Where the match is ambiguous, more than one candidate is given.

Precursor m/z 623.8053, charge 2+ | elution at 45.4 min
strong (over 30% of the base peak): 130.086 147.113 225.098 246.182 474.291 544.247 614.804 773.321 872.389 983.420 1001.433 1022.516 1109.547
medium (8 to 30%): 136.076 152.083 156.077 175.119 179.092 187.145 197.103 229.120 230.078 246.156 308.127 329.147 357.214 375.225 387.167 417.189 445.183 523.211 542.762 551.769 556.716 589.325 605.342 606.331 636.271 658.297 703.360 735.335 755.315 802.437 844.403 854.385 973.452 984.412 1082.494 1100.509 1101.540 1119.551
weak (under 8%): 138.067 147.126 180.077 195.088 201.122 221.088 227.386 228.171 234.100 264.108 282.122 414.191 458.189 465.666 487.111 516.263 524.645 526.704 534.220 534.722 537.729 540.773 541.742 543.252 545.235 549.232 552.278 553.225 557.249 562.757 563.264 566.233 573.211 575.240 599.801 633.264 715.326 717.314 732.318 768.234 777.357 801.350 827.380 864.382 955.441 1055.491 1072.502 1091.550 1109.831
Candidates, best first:
1) HSGYVNDVEVK (99%)
PTMs: none | Chemical formula: C54H83N15O19 | Theoretical neutral mass: 1245.5990 Da | Precursor error: -2.3 ppm | Intensity explained: 73% | Bonds covered: 10 of 10 | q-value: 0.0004 | Protein match: CTP synthase (pyrG, Q8DQY0) | Protein positions: 316-326 | Measured neutral mass: 1245.596 Da
Labelled peaks: 225.098 b(2); 773.321 b(7); 1001.433 b(9); 1109.547 y(10); 147.113 y(1); 246.182 y(2); 614.804 p-18(2+); 1022.516 y(9); 872.389 b(8); 130.086 y(1)-17; 474.291 y(4); 544.247 b(5); 983.420 b(9)-18; 755.315 b(7)-18; 357.214 y(3)-18; 445.183 b(4); 703.360 y(6); 197.103 a(2); 984.412 b(9)-17; 375.225 y(3); 854.385 b(8)-18; 802.437 y(7); 329.147 VND internal; 1100.509 b(10); 658.297 b(6); 230.078 ND internal; 387.167 b(7)(2+); 136.076 Imm-Y; 417.189 a(4); 589.325 y(5); 1082.494 b(10)-18; 308.127 SGY internal; 229.120 VE internal; 228.171 y(2)-18; 1072.502 a(10); 458.189 NDVE internal; 541.742 b(10)-18(2+); 1091.550 y(10)-18; 201.122 VE-28 internal; 282.122 b(3); 264.108 b(3)-18

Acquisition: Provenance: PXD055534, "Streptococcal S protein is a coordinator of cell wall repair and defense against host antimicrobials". Organism of origin: Streptococcus pneumoniae D39. Sample details: strain: D39; material: cell lysate; medium: C+Y medium; time: exponential phase (OD600 0.2); extract: GFP-Trap pull-down. enzyme=trypsin. The instrument used was Orbitrap Exploris 480.